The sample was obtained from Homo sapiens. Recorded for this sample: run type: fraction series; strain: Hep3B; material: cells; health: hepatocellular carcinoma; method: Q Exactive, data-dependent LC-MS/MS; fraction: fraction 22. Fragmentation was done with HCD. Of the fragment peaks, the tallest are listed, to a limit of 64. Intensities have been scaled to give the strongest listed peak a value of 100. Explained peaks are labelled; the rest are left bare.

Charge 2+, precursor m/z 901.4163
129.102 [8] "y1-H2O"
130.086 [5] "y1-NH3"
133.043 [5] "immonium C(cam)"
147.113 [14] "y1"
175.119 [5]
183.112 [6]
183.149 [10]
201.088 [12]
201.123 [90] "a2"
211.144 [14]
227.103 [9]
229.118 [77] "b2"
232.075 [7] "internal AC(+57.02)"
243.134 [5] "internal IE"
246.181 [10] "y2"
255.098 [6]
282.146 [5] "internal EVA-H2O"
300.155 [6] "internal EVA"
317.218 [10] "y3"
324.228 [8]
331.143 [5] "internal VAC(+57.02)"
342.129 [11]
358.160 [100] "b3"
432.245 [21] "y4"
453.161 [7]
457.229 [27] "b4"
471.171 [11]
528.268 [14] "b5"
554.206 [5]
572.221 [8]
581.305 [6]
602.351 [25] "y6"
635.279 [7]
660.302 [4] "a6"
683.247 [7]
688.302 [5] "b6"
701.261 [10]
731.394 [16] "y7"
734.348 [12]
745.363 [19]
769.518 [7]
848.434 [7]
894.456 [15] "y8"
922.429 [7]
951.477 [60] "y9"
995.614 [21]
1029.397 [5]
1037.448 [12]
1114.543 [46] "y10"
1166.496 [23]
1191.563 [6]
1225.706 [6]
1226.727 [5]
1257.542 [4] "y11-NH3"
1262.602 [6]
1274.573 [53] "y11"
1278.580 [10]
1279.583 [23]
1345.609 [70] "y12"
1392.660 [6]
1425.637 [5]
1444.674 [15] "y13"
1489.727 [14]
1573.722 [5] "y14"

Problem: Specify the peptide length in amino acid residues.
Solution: A total of 16 residues.

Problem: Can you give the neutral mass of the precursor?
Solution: 1800.818 Da, where the mass equals 2 times (m/z − 1.00728).

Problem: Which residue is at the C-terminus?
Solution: K (lysine).

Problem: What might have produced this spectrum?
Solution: DIEVAC(+57.02)YGYEGIDAVK (99%)
Likely co-fragmented peptide: EALPLIEDSSNC(+57.02)DIVK (2+), giving b2 201.088, y8 922.429, y10 1166.496, y11 1279.583, y12 1392.660, y13 1489.727